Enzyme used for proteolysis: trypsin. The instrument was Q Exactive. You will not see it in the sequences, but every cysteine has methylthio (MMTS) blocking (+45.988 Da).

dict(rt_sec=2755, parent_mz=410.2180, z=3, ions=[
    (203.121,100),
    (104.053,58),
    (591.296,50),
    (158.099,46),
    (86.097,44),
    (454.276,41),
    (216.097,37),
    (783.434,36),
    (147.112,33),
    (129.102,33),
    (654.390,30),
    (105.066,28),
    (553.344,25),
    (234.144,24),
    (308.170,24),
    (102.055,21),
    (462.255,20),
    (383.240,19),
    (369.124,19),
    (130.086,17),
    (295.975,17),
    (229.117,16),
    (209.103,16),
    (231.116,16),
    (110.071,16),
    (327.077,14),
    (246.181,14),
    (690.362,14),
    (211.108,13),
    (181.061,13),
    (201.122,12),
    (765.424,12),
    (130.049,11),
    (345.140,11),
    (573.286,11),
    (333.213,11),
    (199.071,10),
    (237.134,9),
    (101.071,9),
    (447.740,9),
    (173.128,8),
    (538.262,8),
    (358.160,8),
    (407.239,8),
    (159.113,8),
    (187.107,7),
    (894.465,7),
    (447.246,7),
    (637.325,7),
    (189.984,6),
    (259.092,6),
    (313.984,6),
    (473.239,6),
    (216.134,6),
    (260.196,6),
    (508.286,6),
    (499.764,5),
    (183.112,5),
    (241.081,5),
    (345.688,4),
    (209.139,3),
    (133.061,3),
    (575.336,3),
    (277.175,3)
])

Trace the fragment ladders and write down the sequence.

The precursor sits at m/z 410.2180 with charge 3+, so the neutral mass is 1227.632 Da.

y ladder from the C-terminus, baseline water + proton = 19.018:
y1 147.112: +128.094 = K
y2 246.181: +99.069 = V
y3 383.240: +137.059 = H
y4 454.276: +71.036 = A
y5 553.344: +99.068 = V
y6 654.390: +101.046 = T
y7 783.434: +129.044 = E
What is left from the last y ion to MH+: 445.21 = a gap that this step does not resolve

The steps fix (445.21 Da)ETVAHVK, where a mass stands for residues that they leave open.

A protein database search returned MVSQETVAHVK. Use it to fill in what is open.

445.21 Da is MVSQ, whose residues add up to 445.200.
Its calculated mass is 1227.628 Da, and the precursor gives 1227.632.

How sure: 0.99
Fragment assignments:
- 147.112: y1
- 246.181: y2
- 383.240: y3
- 454.276: y4
- 553.344: y5
- 277.175: y5^2
- 654.390: y6
- 783.434: y7
- 499.764: y9^2
- 231.116: b2
- 129.102: y1-H2O
- 130.086: y1-NH3
- 765.424: y7-H2O
- 894.465: y8-NH3
- 447.246: y8-H2O^2
- 447.740: y8-NH3^2
- 203.121: a2
- 159.113: internal-VS-CO
- 173.128: internal-TV-CO
- 183.112: internal-TV-H2O
- 187.107: internal-VS
- 201.122: internal-TV
- 209.103: internal-AH
- 209.139: internal-HV-CO
- 216.097: internal-SQ
- 237.134: internal-HV
- 308.170: internal-VAH
- 345.140: internal-SQE
- 407.239: internal-VAHV
- 101.071: imm(Q)
- 102.055: imm(E)
- 104.053: imm(M)
- 110.071: imm(H)